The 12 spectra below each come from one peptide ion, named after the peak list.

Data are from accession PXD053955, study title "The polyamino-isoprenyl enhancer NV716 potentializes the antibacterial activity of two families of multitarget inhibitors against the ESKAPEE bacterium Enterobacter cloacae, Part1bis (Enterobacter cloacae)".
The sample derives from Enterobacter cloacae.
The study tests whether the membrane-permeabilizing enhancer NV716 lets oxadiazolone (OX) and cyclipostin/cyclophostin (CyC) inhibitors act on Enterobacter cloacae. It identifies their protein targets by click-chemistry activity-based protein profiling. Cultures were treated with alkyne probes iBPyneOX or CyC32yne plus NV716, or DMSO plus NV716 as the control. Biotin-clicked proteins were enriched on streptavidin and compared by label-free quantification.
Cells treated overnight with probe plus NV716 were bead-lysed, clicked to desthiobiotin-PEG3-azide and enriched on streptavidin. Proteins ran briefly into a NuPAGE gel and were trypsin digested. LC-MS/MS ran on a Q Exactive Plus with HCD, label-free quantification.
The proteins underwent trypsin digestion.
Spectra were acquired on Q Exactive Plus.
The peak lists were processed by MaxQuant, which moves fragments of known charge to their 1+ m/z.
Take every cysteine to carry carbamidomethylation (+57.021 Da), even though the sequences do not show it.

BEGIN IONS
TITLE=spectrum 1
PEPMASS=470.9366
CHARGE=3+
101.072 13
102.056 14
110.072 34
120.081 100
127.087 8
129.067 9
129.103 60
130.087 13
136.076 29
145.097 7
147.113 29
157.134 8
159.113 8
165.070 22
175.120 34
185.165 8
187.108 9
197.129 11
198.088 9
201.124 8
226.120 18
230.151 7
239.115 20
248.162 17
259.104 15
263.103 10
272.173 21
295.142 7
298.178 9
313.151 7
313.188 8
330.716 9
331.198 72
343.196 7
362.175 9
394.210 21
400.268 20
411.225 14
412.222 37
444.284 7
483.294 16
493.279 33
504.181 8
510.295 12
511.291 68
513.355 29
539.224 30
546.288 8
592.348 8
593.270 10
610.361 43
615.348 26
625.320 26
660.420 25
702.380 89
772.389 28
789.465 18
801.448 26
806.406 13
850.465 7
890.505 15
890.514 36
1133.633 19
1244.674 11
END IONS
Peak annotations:
147.113  y1 +K
331.198  y3 +PS
444.284  y4 +L
615.348  y6 +GN
702.380  y7 +S
801.448  y8 +V
197.129  b2 +VP
412.222  b5 +AGS
511.291  b6 +V
610.361  b7 +V
129.103  y1-H2O
130.087  y1-NH3
313.188  y3-H2O
394.210  b5-H2O
493.279  b6-H2O
592.348  b7-H2O
483.294  a6
226.120  int PAG
259.104  int SGN
298.178  int LPS
313.151  int PAGS
343.196  int GSVV
Sequences that fit:
#1 VPAGSVVVSGNLPSK | 99%
Monoisotopic mass: 1409.7878 Da | Error: +0.1 ppm | Cleavages seen: 9 of 14 | Protein match: 2,3,4,5-tetrahydropyridine-2,6-dicarboxylate N-succinyltransferase (dapD, A0ABD0BWF1) | Order taken from the database: V1-P2, A3-S5, G10-N11, P13-S14

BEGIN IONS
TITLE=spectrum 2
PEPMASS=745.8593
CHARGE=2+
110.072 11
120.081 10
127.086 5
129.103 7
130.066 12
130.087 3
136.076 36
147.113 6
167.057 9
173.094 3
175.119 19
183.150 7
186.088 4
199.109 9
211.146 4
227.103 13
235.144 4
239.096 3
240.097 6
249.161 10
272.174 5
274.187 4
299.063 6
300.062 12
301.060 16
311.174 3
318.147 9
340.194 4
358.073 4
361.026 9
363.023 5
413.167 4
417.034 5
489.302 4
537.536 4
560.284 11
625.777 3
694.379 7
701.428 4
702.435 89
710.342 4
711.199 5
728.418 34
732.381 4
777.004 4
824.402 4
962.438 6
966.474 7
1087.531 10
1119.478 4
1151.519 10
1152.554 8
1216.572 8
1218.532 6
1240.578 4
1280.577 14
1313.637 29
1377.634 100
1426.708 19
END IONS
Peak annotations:
175.119  y1 +R
274.187  y2 +V
1280.577  y11
1377.634  y12 +P
211.146  b2 +IP
1087.531  y10-CH4SO
1216.572  y11-CH4SO
1313.637  y12-CH4SO
183.150  a2
413.167  int PEGE
Sequences that fit:
#1 IPEGESM(+15.99)QELSVR | 90%
Monoisotopic mass: 1489.7083 Da | Error: -2.8 ppm | Cleavages seen: 4 of 12 | Order taken from the database: E3-S11

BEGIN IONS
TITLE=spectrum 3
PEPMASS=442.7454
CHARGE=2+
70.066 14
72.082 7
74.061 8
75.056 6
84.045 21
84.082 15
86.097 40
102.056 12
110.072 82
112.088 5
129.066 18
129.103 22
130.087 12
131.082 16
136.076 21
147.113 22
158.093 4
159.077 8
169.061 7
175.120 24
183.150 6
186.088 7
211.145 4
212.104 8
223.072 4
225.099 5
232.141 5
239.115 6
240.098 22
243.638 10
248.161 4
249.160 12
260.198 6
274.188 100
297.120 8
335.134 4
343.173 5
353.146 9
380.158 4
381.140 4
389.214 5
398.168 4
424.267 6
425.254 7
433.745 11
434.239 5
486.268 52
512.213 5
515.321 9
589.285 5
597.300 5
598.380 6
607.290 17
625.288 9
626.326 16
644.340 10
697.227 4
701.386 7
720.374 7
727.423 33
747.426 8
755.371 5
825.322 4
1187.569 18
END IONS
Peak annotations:
147.113  y1 +K
260.198  y2 +I
747.426  y7
239.115  b2 +HT
512.213  b5 +TDG
129.103  y1-H2O
130.087  y1-NH3
607.290  b6-H2O
720.374  b7-H2O
433.745  precursor-H2O(2+)
74.061  imm T
84.082  imm K-NH3
86.097  imm L/I
110.072  imm H
Sequences that fit:
#1 HTTDGLIK | 99%
Monoisotopic mass: 883.4763 Da | Error: -0.1 ppm | Cleavages seen: 5 of 7 | Order taken from the database: T3-G5

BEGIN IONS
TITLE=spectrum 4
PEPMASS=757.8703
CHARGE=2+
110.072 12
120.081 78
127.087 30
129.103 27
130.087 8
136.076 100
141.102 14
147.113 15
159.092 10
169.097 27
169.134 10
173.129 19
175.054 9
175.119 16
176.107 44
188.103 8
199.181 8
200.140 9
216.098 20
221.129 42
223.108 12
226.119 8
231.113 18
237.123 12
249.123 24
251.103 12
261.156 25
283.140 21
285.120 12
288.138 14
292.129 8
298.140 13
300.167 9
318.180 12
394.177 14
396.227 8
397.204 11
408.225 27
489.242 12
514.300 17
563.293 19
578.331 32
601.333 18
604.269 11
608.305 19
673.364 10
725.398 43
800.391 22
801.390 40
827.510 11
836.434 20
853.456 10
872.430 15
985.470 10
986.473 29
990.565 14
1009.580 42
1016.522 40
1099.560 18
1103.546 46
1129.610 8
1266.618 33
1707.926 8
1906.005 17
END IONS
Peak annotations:
147.113  y1 +K
261.156  y2 +N
408.225  y3 +F
578.331  y5 +GL
725.398  y6 +F
853.456  y7 +Q
1016.522  y8 +Y
1103.546  y9 +S
1266.618  y10 +Y
249.123  b2 +FT
129.103  y1-H2O
130.087  y1-NH3
836.434  y7-NH3
231.113  b2-H2O
394.177  b3-H2O
221.129  a2
223.108  int YS-CO
251.103  int YS
292.129  int YQ
318.180  int FGL
120.081  imm F
136.076  imm Y
Sequences that fit:
#1 FTYSYQFGLFNK | 99%
Monoisotopic mass: 1513.7242 Da | Error: +1.2 ppm | Cleavages seen: 9 of 11 | Protein match: Sigma factor-binding protein Crl (crl, A0A330G2U6) | Order taken from the database: F1-T2, G8-L9

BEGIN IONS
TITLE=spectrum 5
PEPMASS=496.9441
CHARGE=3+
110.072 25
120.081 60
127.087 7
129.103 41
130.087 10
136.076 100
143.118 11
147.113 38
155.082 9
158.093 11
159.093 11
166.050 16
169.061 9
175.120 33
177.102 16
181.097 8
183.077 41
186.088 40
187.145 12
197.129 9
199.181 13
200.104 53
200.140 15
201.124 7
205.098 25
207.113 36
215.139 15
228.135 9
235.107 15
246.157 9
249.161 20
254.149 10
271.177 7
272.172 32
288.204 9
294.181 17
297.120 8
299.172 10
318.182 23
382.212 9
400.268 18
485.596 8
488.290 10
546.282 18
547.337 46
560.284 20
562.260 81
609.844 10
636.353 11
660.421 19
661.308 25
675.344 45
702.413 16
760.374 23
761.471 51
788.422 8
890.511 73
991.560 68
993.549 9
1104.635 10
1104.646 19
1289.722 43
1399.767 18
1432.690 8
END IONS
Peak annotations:
175.120  y1 +R
272.172  y2 +P
400.268  y3 +K
547.337  y4 +F
660.421  y5 +L
761.471  y6 +T
890.511  y7 +E
991.560  y8 +T
1104.646  y9 +L
609.844  y10(2+) +N
1289.722  y11 +A
200.104  b2 +AQ
158.093  y1-NH3
1399.767  y12-H2O
183.077  b2-NH3
186.088  int AN
187.145  int LT-CO
197.129  int LT-H2O
200.140  int NL-CO
215.139  int LT
228.135  int NL
299.172  int ANL
120.081  imm F
Sequences that fit:
#1 AQANLTETLFKPR | 99%
Monoisotopic mass: 1487.8096 Da | Error: +0.6 ppm | Cleavages seen: 11 of 12 | Protein match: Esterase FrsA (frsA, A0A7H8U8R6) | Order taken from the database: A1-Q2

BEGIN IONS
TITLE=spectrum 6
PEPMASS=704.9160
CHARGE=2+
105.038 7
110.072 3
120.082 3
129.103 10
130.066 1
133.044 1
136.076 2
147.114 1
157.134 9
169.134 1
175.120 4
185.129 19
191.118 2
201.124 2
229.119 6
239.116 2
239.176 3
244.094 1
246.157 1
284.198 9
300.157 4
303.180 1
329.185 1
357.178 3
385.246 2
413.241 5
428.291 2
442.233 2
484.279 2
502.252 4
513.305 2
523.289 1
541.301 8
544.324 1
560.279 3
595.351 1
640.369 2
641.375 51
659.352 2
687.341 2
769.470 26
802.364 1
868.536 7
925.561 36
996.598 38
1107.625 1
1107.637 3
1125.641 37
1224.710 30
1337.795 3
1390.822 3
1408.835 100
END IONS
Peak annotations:
175.120  y1 +R
246.157  y2 +A
303.180  y3 +G
544.324  y6 +AGL
641.375  y7 +P
769.470  y8 +K
868.536  y9 +V
925.561  y10 +G
996.598  y11 +A
1125.641  y12 +E
1224.710  y13 +V
1337.795  y14 +L
185.129  b2 +AL
284.198  b3 +V
413.241  b4 +E
484.279  b5 +A
541.301  b6 +G
640.369  b7 +V
1107.625  y12-H2O
523.289  b6-H2O
157.134  a2
385.246  a4
513.305  a6
1408.835  precursor
201.124  int VE-CO
229.119  int VE
300.157  int VEA
357.178  int VEAG
Sequences that fit:
#1 ALVEAGVKPAGLGAR | 99%
Monoisotopic mass: 1407.8198 Da | Error: -1.7 ppm | Cleavages seen: 12 of 14 | Order taken from the database: A10-L12

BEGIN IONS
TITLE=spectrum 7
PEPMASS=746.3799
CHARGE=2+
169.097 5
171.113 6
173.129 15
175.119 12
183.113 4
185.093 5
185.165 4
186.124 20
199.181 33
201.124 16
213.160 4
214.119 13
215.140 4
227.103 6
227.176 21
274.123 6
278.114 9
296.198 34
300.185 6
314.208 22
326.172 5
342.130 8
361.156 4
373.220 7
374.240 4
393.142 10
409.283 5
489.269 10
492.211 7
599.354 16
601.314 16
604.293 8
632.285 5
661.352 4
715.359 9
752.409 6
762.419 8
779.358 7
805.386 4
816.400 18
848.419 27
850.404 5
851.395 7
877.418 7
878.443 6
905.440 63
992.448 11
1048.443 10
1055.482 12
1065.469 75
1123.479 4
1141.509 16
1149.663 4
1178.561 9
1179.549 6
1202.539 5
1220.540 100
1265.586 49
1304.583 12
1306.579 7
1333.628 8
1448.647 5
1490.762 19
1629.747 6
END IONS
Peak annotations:
374.240  y3 +NIK
489.269  y4 +D
604.293  y5 +D
848.419  y7 +PF
905.440  y8 +G
1065.469  y9 +C
1178.561  y10 +L
1265.586  y11 +S
227.176  b2 +LL
314.208  b3 +S
1048.443  y9-NH3
296.198  b3-H2O
409.283  b4-H2O
199.181  a2
173.129  int LS-CO
183.113  int LS-H2O
201.124  int LS
274.123  int LC
361.156  int SLC
Sequences that fit:
#1 LLSLCGPFDDNIK | 99%
Monoisotopic mass: 1490.7439 Da | Error: +0.9 ppm | Cleavages seen: 8 of 12 | Order taken from the database: P7-F8, N11-K13

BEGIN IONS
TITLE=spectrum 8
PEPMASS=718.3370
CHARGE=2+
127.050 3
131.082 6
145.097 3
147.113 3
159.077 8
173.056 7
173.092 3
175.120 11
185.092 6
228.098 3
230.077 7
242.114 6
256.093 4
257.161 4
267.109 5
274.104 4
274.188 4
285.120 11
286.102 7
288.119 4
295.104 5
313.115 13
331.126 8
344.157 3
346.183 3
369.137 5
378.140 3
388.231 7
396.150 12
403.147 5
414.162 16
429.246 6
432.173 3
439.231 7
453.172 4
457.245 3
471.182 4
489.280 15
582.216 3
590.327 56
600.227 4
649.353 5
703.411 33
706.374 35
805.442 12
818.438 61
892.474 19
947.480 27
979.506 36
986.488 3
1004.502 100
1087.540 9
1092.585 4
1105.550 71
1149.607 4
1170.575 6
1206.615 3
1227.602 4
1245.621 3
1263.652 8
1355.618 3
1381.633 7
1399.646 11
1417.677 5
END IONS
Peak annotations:
175.120  y1 +R
274.188  y2 +V
388.231  y3 +N
489.280  y4 +T
590.327  y5 +T
703.411  y6 +I
818.438  y7 +D
947.480  y8 +E
1004.502  y9 +G
1105.550  y10 +T
173.056  b2 +GD
230.077  b3 +G
331.126  b4 +T
432.173  b5 +T
257.161  y2-NH3
986.488  y9-H2O
1087.540  y10-H2O
313.115  b4-H2O
414.162  b5-H2O
471.182  b6-H2O
600.227  b7-H2O
131.082  int GT-CO
159.077  int GT
256.093  int DGT-H2O
274.104  int DGT
288.119  int TGE
403.147  int TGED
Sequences that fit:
#1 GDGTTGEDITTNVR | 99%
Monoisotopic mass: 1434.6587 Da | Error: +0.5 ppm | Cleavages seen: 12 of 13 | Protein match: DNA ligase (ligA, A0A4Q2EBU4) | Order taken from the database: G1-D2

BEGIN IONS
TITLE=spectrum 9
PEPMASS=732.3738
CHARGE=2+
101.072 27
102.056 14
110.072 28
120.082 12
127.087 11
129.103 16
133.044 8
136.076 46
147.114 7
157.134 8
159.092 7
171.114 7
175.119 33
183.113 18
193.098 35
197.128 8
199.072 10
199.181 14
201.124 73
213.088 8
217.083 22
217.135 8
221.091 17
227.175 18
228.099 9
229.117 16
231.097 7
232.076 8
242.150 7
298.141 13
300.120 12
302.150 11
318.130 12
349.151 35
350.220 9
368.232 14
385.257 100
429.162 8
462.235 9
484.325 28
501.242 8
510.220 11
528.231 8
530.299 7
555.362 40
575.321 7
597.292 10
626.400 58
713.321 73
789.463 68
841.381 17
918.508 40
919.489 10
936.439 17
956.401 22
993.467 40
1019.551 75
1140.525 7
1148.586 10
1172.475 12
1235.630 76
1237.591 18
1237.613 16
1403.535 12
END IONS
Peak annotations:
175.119  y1 +R
385.257  y3 +PI
484.325  y4 +V
555.362  y5 +A
626.400  y6 +A
789.463  y7 +Y
918.508  y8 +E
1019.551  y9 +T
1148.586  y10 +E
1235.630  y11 +S
229.117  b2 +EV
368.232  y3-NH3
298.141  b3-H2O
528.231  b5-H2O
102.056  a1
201.124  a2
171.114  int AV
197.128  int VP
199.072  int SE-H2O
213.088  int ET-H2O
217.083  int SE
231.097  int ET
242.150  int AAV
300.120  int SET-H2O
318.130  int SET
136.076  imm Y
Sequences that fit:
#1 EVSETEYAAVPIR | 99%
Monoisotopic mass: 1462.7304 Da | Error: +1.8 ppm | Cleavages seen: 10 of 12 | Order taken from the database: E1-V2, P11-I12

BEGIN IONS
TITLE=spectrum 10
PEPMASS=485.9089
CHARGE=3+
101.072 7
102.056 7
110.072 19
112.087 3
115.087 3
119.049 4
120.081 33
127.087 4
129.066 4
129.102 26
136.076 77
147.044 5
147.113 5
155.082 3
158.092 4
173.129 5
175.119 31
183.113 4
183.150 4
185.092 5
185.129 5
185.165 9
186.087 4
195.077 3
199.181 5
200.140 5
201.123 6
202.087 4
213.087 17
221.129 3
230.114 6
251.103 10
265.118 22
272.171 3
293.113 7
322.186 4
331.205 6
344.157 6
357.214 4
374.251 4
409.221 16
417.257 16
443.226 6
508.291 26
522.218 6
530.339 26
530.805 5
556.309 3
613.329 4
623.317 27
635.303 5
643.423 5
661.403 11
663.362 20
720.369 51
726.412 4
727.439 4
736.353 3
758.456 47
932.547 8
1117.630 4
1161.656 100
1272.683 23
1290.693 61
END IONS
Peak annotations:
175.119  y1 +R
322.186  y2 +F
409.221  y3 +S
508.291  y4 +V
623.317  y5 +D
720.369  y6 +P
522.218  b4
635.303  b5 +L
736.353  b6 +T
158.092  y1-NH3
251.103  a2
357.214  int KDL
112.087  imm R-NH3
120.081  imm F
136.076  imm Y
Sequences that fit:
#1 DYKDLTPDVSFR | 99%
Monoisotopic mass: 1454.7042 Da | Error: +0.5 ppm | Cleavages seen: 8 of 11 | Order taken from the database: D1-D4

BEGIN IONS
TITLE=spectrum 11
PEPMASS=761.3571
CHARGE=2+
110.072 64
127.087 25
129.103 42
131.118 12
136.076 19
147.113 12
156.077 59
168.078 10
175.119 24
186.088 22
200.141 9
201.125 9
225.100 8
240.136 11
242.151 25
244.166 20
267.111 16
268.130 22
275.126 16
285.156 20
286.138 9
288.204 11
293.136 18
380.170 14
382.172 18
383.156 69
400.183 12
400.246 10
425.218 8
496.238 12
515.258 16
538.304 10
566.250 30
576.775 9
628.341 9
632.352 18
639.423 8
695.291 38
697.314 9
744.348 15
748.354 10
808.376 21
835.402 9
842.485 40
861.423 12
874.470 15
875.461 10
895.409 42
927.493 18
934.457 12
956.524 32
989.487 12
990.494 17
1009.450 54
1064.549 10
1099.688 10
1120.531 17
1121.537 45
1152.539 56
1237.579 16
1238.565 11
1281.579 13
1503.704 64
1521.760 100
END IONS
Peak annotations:
156.077  y1 +H
293.136  y2 +H
380.170  y3 +S
566.250  y4 +W
695.291  y5 +E
808.376  y6 +I
895.409  y7 +S
1009.450  y8 +N
186.088  b2 +QG
285.156  b3 +V
400.183  b4 +D
275.126  y2-H2O
168.078  b2-H2O
268.130  b3-NH3
382.172  b4-H2O
383.156  b4-NH3
496.238  b5-NH3
697.314  b7-NH3
110.072  imm H
Sequences that fit:
#1 QGVDLNSIEWSHH | 99%
Monoisotopic mass: 1520.7008 Da | Error: -0.8 ppm | Cleavages seen: 11 of 12 | Protein match: Cysteine desulfurase IscS (iscS, A0AA42QW76) | Order taken from the database: Q1-G2

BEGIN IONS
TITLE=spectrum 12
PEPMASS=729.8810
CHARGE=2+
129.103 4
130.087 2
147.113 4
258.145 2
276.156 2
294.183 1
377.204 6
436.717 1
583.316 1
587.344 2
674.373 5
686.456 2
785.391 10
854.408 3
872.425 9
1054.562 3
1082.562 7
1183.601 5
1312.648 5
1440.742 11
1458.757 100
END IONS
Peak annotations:
147.113  y1 +K
276.156  y2 +E
377.204  y3 +T
587.344  y5 +PL
674.373  y6 +S
785.391  b7
872.425  b8 +S
436.717  b8(2+)
1082.562  b10 +PL
1183.601  b11 +T
1312.648  b12 +E
129.103  y1-H2O
130.087  y1-NH3
258.145  y2-H2O
854.408  b8-H2O
1054.562  a10
1458.757  precursor
Sequences that fit:
#1 RIQGQSDSPLTEK | 90%
Monoisotopic mass: 1457.7474 Da | Error: +0.0 ppm | Cleavages seen: 5 of 12 | Order taken from the database: R1-D7, P9-L10